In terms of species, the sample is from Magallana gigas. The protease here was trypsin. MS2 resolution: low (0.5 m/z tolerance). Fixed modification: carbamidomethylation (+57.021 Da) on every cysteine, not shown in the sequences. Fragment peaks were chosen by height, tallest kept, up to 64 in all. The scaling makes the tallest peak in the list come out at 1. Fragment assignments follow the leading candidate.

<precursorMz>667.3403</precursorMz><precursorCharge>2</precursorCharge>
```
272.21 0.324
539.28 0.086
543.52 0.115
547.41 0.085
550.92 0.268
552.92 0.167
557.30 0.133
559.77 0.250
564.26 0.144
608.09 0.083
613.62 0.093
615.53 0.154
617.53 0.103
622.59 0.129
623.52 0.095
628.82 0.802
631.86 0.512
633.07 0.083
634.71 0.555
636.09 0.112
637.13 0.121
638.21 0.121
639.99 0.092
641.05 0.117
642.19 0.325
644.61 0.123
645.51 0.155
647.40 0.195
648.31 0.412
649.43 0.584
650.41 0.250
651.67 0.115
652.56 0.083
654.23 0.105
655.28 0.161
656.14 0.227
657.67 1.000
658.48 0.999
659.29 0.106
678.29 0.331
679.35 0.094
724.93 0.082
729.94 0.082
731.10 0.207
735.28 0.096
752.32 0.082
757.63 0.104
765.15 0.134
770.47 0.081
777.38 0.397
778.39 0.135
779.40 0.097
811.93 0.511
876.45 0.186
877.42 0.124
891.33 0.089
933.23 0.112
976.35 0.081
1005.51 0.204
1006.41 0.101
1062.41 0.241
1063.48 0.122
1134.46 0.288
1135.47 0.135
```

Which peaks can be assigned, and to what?
m/z 272.21: y2 +PR
m/z 564.26: y4 +YE
m/z 678.29: y5 +N
m/z 777.38: y6 +V
m/z 876.45: y7 +V
m/z 1005.51: y8 +E
m/z 1134.46: y9 +E
m/z 631.86: y10++ +K
m/z 557.30: b5
m/z 770.47: b7 +VN
m/z 1062.41: b9 +YE
m/z 539.28: b5-H2O
m/z 752.32: b7-H2O
m/z 679.35: y5 13C
m/z 778.39: y6 13C
m/z 877.42: y7 13C
m/z 1006.41: y8 13C
m/z 1063.48: b9 13C
m/z 1135.47: y9 13C

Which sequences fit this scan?
AKEEVVNYEPR
Confidence: 0.99